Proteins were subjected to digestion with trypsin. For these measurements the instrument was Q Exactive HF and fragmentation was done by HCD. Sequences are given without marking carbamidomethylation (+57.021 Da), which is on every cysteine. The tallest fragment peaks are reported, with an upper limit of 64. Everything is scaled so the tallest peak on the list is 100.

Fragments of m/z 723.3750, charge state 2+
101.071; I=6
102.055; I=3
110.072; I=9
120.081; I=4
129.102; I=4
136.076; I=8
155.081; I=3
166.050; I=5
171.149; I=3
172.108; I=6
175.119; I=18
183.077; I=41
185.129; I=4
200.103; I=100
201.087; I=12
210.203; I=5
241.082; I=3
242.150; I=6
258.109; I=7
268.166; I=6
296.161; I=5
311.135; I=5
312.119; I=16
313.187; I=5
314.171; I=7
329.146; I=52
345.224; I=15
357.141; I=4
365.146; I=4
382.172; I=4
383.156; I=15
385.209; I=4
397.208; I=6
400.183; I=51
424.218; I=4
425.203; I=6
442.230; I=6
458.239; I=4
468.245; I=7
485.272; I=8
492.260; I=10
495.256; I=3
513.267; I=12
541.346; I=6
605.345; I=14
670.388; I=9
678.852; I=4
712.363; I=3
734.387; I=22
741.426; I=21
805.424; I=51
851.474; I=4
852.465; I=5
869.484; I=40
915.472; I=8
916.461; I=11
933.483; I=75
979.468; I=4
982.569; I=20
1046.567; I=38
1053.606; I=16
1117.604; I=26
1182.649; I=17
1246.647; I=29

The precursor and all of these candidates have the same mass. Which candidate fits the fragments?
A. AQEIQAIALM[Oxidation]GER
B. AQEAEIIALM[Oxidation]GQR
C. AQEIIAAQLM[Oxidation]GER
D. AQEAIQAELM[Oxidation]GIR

D, sequence AQEAIQAELM[Oxidation]GIR. Series b and y, matched ions: 7 for A, 7 for B, 6 for C and 15 for D.

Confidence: 99%
Peak labels:
200.10	b2
933.48	y8
329.15	b3
805.42	y7
400.18	b4
183.08	b2-NH3
869.48	y8-CH4SO
1046.57	y9
1246.65	y11
1117.60	y10
734.39	y6
741.43	y7-CH4SO
982.57	y9-CH4SO
175.12	y1
1182.65	y11-CH4SO
312.12	b3-NH3
1053.61	y10-CH4SO
383.16	b4-NH3
345.22	y3
605.35	y5
513.27	b5
201.09	EA internal
916.46	y8-NH3
492.26	y4
670.39	y6-CH4SO
915.47	y8-H2O
485.27	a5
314.17	EAI internal
258.11	QE internal
172.11	a2
242.15	IQ internal
442.23	QEAI internal
541.35	y5-CH4SO
101.07	Imm-Q
313.19	AIQ internal
311.14	b3-H2O
296.16	EAI-H2O internal
185.13	AI internal
678.85	y12-H2O^2
458.24	y8-H2O^2
382.17	b4-H2O
495.26	b5-H2O
102.06	Imm-E
712.36	b7